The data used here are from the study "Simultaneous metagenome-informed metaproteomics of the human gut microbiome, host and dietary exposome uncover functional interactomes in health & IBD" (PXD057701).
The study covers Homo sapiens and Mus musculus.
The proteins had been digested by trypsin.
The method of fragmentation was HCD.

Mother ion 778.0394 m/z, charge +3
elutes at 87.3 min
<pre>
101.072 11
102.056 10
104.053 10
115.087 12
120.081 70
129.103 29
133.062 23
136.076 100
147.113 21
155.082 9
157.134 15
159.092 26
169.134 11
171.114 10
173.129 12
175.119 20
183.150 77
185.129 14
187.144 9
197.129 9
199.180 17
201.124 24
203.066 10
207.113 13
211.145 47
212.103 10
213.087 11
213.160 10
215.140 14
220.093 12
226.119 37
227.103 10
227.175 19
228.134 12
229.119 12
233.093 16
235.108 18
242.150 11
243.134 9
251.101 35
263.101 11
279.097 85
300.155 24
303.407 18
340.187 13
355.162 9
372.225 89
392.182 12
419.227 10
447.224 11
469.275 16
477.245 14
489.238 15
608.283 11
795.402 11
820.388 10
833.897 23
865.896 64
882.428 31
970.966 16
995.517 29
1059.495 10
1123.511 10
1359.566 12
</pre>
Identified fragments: 147.113 (y1 +K), 372.225 (y3 +PQ), 820.388 (y7), 1123.511 (y10 +GM(ox)V), 865.896 (y15 2+), 970.966 (y17 2+ +PI), 279.097 (b2 +YD), 392.182 (b3 +L), 489.238 (b4 +P), 129.103 (y1-H2O), 833.897 (y15-CH4SO 2+), 251.101 (a2), 340.187 (internal-PLE), 477.245 (internal-PLEH), 101.072 (Q immonium), 102.056 (E immonium), 104.053 (M immonium), 120.081 (F immonium), 136.076 (Y immonium)
Sequence: YDLPIPLEHMGM(ox)VDAFDPQK
Confidence: good, 85%
Not ruled out: n/a
Mods: oxidation on M12 | Molecular formula: C105H158N24O32S2 | Calculated mass: 2331.0915 Da | Precursor error: +2.1 ppm | Share of listed intensity explained: 46% | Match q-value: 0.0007 | Neutral mass: 2331.096 Da | Residues the ladder does not order: Y1-D2, P6-M10, G11-V13, D14-D17, P18-Q19